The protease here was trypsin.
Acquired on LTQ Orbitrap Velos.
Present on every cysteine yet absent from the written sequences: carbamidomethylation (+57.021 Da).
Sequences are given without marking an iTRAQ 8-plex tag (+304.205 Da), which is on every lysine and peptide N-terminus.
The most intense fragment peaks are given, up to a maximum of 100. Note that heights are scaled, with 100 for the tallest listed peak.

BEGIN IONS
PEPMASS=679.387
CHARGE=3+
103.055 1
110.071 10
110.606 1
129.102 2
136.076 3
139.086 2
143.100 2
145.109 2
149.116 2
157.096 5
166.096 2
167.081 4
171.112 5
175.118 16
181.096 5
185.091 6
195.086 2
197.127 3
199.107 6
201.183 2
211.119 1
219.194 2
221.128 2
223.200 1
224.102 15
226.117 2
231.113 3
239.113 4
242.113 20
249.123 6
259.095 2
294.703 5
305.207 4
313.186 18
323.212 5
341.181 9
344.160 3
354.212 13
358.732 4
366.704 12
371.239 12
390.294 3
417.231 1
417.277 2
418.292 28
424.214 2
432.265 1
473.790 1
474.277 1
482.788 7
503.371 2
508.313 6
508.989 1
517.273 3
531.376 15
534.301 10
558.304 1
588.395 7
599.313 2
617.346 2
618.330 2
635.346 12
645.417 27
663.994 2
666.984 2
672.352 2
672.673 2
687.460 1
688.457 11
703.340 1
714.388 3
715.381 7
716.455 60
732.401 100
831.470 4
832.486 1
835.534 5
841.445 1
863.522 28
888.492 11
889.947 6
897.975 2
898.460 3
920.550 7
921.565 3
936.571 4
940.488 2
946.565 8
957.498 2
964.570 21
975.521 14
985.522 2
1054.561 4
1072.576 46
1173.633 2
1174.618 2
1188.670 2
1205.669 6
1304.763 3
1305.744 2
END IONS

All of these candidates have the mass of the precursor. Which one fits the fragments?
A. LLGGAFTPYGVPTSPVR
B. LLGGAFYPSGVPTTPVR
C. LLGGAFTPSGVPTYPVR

Final answer: C, LLGGAFTPSGVPTYPVR. How many b and y ions match? 12 for A, 9 for B and 20 for C.

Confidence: almost certain
Interpreted peaks:
internal-GV-CO 129.102
Imm-Y 136.076
internal-GV 157.096
internal-PS-H2O 167.081
internal-LG 171.112
y1 175.118
internal-TP-H2O 181.096
internal-PS 185.091
internal-VP 197.127
internal-TP 199.107
internal-FT-CO 221.128
internal-PSG-H2O 224.102
internal-FT-H2O 231.113
internal-PSG 242.113
internal-FT 249.123
internal-PSGV 341.181
y3-NH3 354.212
y6++ 366.704
y3 371.239
a1 390.294
b1 418.292
y4-NH3 517.273
b2 531.376
y4 534.301
b3 588.395
y5-H2O 617.346
y5-NH3 618.330
y5 635.346
b4 645.417
y6-H2O 714.388
y6-NH3 715.381
b5 716.455
y6 732.401
y7 831.470
a6 835.534
b6 863.522
y8 888.492
a7 936.571
b7-H2O 946.565
y9-H2O 957.498
b7 964.570
y9 975.521
y10-H2O 1054.561
y10 1072.576
y11 1173.633
b10 1205.669
b11 1304.763